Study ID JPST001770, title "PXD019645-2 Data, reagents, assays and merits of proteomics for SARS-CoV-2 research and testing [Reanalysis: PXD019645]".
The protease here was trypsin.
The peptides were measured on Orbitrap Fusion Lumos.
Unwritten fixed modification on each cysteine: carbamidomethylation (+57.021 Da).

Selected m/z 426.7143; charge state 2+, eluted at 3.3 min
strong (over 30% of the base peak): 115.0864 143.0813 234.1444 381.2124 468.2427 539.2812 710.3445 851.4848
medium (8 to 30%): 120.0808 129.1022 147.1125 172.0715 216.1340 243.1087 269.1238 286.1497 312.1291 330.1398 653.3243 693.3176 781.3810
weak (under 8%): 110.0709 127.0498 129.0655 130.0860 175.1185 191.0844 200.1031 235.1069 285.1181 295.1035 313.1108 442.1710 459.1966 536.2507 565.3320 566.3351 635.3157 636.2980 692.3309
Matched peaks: y1 +K = 147.1125 | y2 +S = 234.1444 | y3 +F = 381.2124 | y4 +S = 468.2427 | y5 +A = 539.2812 | y6 +N = 653.3243 | y7 +G = 710.3445 | y8 +A = 781.3810 | b2 +AA = 143.0813 | b3 +G = 200.1031 | y1-H2O = 129.1022 | y1-NH3 = 130.0860 | y2-H2O = 216.1340 | y6-H2O = 635.3157 | y6-NH3 = 636.2980 | y7-H2O = 692.3309 | y7-NH3 = 693.3176 | a2 = 115.0864 | int(AG) = 129.0655 | int(GN) = 172.0715 | int(SF) = 235.1069 | int(AGN) = 243.1087 | int(GNAS) = 330.1398 | imm(F) = 120.0808
Possible sequences:
1) AAGNASFSK: near certain
Modifications: none
Backbone bonds with an ion: 8 of 8
Precursor neutral mass: 851.414 Da
Residues whose order the peaks leave open: none